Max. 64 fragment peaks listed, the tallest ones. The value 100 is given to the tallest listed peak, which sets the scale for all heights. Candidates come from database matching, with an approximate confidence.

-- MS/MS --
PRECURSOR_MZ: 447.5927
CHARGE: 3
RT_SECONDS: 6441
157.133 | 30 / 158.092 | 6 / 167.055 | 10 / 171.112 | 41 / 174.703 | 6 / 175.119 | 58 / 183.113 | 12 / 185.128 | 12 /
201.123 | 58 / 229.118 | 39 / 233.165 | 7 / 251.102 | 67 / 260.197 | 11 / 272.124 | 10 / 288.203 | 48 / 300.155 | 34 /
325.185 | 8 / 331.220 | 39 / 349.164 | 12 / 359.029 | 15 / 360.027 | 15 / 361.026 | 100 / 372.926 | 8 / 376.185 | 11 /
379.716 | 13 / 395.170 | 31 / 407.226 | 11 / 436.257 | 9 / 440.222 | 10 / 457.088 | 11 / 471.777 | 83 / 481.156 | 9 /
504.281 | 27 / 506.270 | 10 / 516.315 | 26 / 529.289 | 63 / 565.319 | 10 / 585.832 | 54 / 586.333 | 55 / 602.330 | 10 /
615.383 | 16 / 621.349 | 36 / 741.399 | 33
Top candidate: VALDALGVVGDRR - very high, 99%
Modified residues: none | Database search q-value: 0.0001 | Observed mass: 1339.756 Da | Residues the ladder does not order: G7-V8, V9-D11
Interpreted peaks: 175.119 y1, 331.220 y2, 602.330 y5, 379.716 y7^2, 436.257 y8^2, 471.777 y9^2, 529.289 y10^2, 585.832 y11^2, 621.349 y12^2, 171.112 b2, 158.092 y1-17, 741.399 y7-17, 272.124 int. VGD, 300.155 int. ALD, 586.333 y11^2+i

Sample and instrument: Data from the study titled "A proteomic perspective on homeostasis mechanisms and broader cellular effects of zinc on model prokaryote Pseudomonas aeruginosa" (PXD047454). The sample is from Pseudomonas aeruginosa PAO1. Cell pellets lysed in HEPES/SDS, benzonase, DTT/iodoacetamide, magnetic bead (SP3-like) clean-up, trypsin digestion; C18 nanoLC 240-min gradient on Q Exactive, DDA top10 and DIA 24 m/z windows. Recorded for this sample: material: cells; medium: M9 minimal medium; time: 16 h (mid-log phase). Enzyme used for proteolysis: trypsin. Data were collected on Q Exactive.